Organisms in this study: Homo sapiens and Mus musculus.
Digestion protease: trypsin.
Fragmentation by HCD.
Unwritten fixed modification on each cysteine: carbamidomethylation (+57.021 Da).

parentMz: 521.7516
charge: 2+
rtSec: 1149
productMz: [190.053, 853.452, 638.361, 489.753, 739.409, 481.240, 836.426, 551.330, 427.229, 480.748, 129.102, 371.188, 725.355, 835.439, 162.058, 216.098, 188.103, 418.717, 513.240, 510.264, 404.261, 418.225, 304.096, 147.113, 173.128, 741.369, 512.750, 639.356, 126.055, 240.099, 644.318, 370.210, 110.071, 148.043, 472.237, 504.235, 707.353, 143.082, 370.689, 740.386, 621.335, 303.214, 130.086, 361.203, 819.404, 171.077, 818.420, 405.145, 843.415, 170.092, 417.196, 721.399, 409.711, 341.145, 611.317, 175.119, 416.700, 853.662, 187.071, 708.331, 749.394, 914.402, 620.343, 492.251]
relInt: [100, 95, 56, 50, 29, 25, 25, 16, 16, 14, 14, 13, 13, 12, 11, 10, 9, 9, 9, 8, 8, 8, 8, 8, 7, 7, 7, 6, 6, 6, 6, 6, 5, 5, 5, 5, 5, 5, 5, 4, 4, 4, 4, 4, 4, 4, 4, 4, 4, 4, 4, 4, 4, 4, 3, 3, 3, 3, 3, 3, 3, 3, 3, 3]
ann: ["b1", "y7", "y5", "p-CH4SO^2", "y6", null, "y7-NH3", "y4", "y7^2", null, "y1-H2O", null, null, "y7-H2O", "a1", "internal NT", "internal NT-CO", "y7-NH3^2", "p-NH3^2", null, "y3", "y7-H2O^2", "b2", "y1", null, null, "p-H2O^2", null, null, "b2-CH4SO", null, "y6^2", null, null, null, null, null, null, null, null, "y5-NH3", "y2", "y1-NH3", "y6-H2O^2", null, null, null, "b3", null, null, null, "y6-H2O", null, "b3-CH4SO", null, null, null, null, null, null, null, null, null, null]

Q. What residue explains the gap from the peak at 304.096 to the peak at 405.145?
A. Gap of 101.049 observed, consistent with residue mass 101.048 for threonine (T).

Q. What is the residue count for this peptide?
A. Its length is 8 residues.

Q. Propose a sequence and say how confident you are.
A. [Acetyl]-M[Oxidation]NTSFTRK
Match probability: 99%

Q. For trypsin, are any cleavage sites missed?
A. Yes, 1: after R7.